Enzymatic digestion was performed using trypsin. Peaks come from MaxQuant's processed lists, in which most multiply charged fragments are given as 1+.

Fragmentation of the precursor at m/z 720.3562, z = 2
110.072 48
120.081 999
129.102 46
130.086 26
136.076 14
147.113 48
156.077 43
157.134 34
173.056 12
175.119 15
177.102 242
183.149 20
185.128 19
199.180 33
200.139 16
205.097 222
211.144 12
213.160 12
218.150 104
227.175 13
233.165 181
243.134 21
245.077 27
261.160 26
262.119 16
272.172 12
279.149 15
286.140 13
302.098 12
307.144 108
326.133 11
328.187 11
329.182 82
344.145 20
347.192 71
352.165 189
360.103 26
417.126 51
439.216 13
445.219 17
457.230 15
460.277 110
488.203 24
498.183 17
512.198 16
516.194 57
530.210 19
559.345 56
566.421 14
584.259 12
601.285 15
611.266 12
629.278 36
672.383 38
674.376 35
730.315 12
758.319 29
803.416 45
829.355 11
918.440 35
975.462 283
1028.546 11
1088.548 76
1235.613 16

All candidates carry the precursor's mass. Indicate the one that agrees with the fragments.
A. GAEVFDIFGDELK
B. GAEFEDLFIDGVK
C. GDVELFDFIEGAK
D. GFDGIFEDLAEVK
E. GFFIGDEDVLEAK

Which one? E, GFFIGDEDVLEAK.

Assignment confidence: almost certain
Assignments: 147.113: y1; 218.150: y2; 347.192: y3; 460.277: y4; 559.345: y5; 674.376: y6; 803.416: y7; 918.440: y8; 975.462: y9; 1088.548: y10; 1235.613: y11; 205.097: b2; 352.165: b3; 129.102: y1-H2O; 130.086: y1-NH3; 200.139: y2-H2O; 329.182: y3-H2O; 177.102: a2; 173.056: internal GD; 213.160: internal VL; 233.165: internal FI-CO; 243.134: internal LE; 245.077: internal DE; 261.160: internal FI; 286.140: internal IGD; 302.098: internal GDE; 326.133: internal EDV-H2O; 328.187: internal DVL; 344.145: internal EDV; 360.103: internal DED; 417.126: internal GDED; 457.230: internal EDVL; 120.081: imm. F